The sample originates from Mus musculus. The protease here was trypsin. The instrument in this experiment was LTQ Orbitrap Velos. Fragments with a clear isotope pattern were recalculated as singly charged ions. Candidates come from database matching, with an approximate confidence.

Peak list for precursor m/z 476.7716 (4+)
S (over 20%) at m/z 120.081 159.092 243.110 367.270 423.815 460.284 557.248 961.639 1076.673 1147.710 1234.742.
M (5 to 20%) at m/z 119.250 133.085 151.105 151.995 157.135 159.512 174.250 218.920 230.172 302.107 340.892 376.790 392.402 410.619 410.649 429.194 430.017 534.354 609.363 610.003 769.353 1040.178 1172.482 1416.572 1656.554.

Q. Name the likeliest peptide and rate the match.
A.
* NQWQLSADDLK[+229.1629]K[+229.1629] (0.99)

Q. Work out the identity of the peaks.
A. 1076.673 is y5, 1147.710 is y6, 1234.742 is y7, 367.270 is y2^2+, 423.815 is y3^2+, 961.639 is y4, 243.110 is b2, 159.092 is immonium W, 557.248 is b4, 230.172 is intact tag, 609.363 is y7-17^2+, 429.194 is b3

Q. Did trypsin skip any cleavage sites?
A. 1: after K11.